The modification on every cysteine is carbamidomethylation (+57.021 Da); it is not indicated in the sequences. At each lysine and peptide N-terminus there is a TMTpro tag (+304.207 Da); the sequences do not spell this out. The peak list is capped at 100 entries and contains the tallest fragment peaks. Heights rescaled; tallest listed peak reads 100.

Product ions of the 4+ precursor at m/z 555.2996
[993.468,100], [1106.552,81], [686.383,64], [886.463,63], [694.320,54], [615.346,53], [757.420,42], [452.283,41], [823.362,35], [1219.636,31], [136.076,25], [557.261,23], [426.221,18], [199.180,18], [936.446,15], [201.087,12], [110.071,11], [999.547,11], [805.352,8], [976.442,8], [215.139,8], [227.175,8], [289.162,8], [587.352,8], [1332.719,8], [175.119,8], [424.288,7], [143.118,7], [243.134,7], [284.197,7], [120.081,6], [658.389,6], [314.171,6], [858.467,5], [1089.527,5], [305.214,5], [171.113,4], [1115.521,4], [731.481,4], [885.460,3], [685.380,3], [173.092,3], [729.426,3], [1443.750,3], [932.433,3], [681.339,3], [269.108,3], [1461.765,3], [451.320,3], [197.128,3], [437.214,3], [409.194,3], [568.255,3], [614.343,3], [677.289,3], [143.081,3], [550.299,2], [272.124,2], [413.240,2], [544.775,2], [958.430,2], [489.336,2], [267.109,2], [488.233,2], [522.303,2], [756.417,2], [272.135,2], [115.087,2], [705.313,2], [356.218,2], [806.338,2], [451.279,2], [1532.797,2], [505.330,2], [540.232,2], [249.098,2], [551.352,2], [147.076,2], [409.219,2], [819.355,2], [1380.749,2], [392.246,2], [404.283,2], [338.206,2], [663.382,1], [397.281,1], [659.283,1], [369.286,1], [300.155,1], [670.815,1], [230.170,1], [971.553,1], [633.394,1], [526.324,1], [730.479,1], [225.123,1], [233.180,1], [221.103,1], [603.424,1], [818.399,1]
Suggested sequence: FYAAEIILGLEHMHNR
Probability correct: 0.99
Also possible: none found
Calculated monoisotopic mass: 2217.1689 Da; Precursor error: +0.2 ppm; Explained intensity: 92%; Species: Rattus norvegicus; Observed mass: 2217.169 Da
Fragment ions:
110.071  immonium H
115.087  internal-AA-CO
120.081  immonium F
136.076  immonium Y
143.081  internal-AA
143.118  internal-LG-CO
171.113  internal-LG
173.092  internal-AE-CO
175.119  y1
199.180  internal-II-CO
201.087  internal-AE
215.139  internal-EI-CO
225.123  internal-EI-H2O
227.175  internal-II
243.134  internal-EI
249.098  internal-EH-H2O
267.109  internal-EH
269.108  internal-HM
272.124  internal-AAE
272.135  y2-NH3
284.197  internal-ILG
289.162  y2
300.155  internal-GLE
305.214  cleaved tag
314.171  internal-AEI
338.206  internal-EII-H2O
356.218  internal-EII
397.281  internal-IILG
409.194  y3-NH3
413.240  internal-LGLE
424.288  a1
426.221  y3
437.214  internal-GLEH
452.283  b1
488.233  y8-H2O++
540.232  y4-NH3
544.775  y9-H2O++
557.261  y4
587.352  a2
615.346  b2
658.389  a3
677.289  y5-NH3
686.383  b3
694.320  y5
729.426  a4
757.420  b4
805.352  y6-H2O
806.338  y6-NH3
823.362  y6
858.467  a5
886.463  b5
936.446  y7
971.553  a6
976.442  y8-NH3
993.468  y8
999.547  b6
1089.527  y9-NH3
1106.552  y9
1219.636  y10
1332.719  y11
1443.750  y12-H2O
1461.765  y12
1532.797  y13

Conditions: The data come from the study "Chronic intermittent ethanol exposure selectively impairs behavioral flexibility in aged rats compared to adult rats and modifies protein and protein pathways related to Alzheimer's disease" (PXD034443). The biological material was derived from Rattus norvegicus. Sample details: material: hippocampus; time: aged (70 weeks old at start); tmt mix: ethanol gavage and water gavage rats; fraction: 14. The proteins had been digested by trypsin. Acquisition was done on Q Exactive HF.